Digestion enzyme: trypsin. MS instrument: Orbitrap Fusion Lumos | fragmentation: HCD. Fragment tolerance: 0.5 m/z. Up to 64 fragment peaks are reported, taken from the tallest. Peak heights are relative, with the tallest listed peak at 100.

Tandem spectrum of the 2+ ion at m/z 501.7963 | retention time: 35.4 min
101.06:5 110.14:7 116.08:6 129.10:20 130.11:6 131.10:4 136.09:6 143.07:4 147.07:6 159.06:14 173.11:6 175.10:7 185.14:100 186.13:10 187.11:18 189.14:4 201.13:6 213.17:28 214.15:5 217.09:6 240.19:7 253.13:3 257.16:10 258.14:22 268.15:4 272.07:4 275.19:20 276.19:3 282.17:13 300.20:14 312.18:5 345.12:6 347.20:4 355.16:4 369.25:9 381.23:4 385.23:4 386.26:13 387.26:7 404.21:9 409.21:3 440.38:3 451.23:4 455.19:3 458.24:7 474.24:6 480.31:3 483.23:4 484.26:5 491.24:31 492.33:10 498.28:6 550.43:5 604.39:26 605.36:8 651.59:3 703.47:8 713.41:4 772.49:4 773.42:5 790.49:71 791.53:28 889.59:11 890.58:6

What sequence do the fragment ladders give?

Since the precursor at m/z 501.7963 has charge 2+, its neutral mass is 1001.578 Da.

Start at 19.018 (water plus a proton) and follow the y series from the C-terminus:
y1 147.07: +128.05 = K/Q
y2 275.19: +128.12 = K/Q
y3 404.21: +129.02 = E
y4 491.24: +87.03 = S
y5 604.39: +113.15 = L/I
y6 703.47: +99.08 = V
y7 790.49: +87.02 = S
y8 889.59: +99.10 = V
Going from the last y ion to the whole peptide (MH+): 113.00 = L/I

Stepping through the b ions from the N-terminus, beginning from a proton (1.007):
b2 213.17: +212.16 = maybe D + P, or L/I + V; order not shown
b3 300.20: +87.03 = S

The matched peptide is IVSVLSEQK, calculated mass 1001.576 Da. The masses do not tell L from I or K from Q, so that choice is not read from the ladders.

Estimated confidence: confident
Assigned peaks: 147.07 y_1+, 275.19 y_2+, 404.21 y_3+, 491.24 y_4+, 604.39 y_5+, 703.47 y_6+, 790.49 y_7+, 889.59 y_8+, 213.17 b_2+, 300.20 b_3+, 129.10 y_1-H2O+, 257.16 y_2-H2O+, 258.14 y_2-NH3+, 386.26 y_3-H2O+, 474.24 y_4-NH3+, 772.49 y_7-H2O+, 773.42 y_7-NH3+, 282.17 b_3-H2O+, 381.23 b_4-H2O+, 185.14 a_2+, 492.33 y_4+ isotope, 605.36 y_5+ isotope, 791.53 y_7+ isotope, 890.58 y_8+ isotope